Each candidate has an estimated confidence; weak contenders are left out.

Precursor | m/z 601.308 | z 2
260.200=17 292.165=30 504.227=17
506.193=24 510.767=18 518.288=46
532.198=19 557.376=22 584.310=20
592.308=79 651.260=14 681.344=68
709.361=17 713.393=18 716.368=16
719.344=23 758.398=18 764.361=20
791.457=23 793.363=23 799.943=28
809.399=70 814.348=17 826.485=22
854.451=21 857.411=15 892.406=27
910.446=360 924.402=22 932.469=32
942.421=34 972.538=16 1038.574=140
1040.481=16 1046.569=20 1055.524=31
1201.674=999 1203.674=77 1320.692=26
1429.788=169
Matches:
#1 YKTQYEELK (confident, 99%)
Theoretical neutral mass: 1200.6027 Da; Matched intensity: 29%; Backbone bonds with an ion: 6 of 8; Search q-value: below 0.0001; Source protein: Nucleoprotein TPR (TPR, P12270); Protein positions: 1441-1449; Protein's organism: Homo sapiens; Neutral mass: 1200.601 Da; Stretches of unproven order: Y1-K2
Fragment assignments:
| m/z | ion |
|---|---|
| 910.446 | y(7) |
| 592.308 | prec-H2O++ |
| 809.399 | y(6) |
| 681.344 | y(5) |
| 518.288 | y(4) |
| 942.421 | b(7) |
| 1055.524 | b(8) |
| 292.165 | b(2) |
| 924.402 | b(7)-H2O |
| 510.767 | y(8)-H2O++ |
| 260.200 | y(2) |

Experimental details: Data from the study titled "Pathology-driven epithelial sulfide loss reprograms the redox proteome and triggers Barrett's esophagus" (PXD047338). The biological material was derived from Homo sapiens. The peptides come from proteins digested with trypsin. Measured on timsTOF Pro 2.